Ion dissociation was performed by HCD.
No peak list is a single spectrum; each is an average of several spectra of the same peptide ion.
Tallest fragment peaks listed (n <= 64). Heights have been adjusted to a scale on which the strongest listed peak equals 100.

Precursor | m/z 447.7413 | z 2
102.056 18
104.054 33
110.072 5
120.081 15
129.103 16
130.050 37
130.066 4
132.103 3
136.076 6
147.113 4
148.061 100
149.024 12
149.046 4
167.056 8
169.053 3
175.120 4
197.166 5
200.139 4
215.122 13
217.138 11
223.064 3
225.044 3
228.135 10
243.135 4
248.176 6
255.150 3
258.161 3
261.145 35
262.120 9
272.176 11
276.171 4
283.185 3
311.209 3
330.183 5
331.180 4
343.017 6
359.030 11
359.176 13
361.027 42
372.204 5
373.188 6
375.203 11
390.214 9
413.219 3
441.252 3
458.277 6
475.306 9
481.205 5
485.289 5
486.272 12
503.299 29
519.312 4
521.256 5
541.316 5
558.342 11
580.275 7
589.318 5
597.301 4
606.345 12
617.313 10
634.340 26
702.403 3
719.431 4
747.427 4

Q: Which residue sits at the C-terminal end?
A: Glutamate, written E.

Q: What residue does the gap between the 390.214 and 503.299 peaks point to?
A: gap=113.085; residue=leucine or isoleucine (L/I); residue mass=113.084

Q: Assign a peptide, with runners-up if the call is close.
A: KFNLMLE
Estimated confidence: 99%
Also possible: none in contention

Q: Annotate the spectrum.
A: 148.061 y1, 261.145 y2, 276.171 b2, 390.214 b3, 503.299 b4, 634.340 b5, 747.427 b6, 130.050 y1-18, 243.135 y2-18, 258.161 b2-18, 372.204 b3-18, 373.188 b3-17, 485.289 b4-18, 486.272 b4-17, 617.313 b5-17, 248.176 a2, 475.306 a4, 606.345 a5, 719.431 a6, 200.139 internal NL-28, 228.135 internal NL, 262.120 internal FN, 359.176 internal NLM, 375.203 internal FNL, 102.056 immonium E, 104.054 immonium M, 120.081 immonium F

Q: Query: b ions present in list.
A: b2, b3, b4, b5 and b6.

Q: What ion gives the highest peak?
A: m/z 148.061 is y1: the last residue (E), charge 1+.

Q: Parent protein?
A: Dihydrolipoyl dehydrogenase (lpdA, P0A9P0), residues 229 to 235.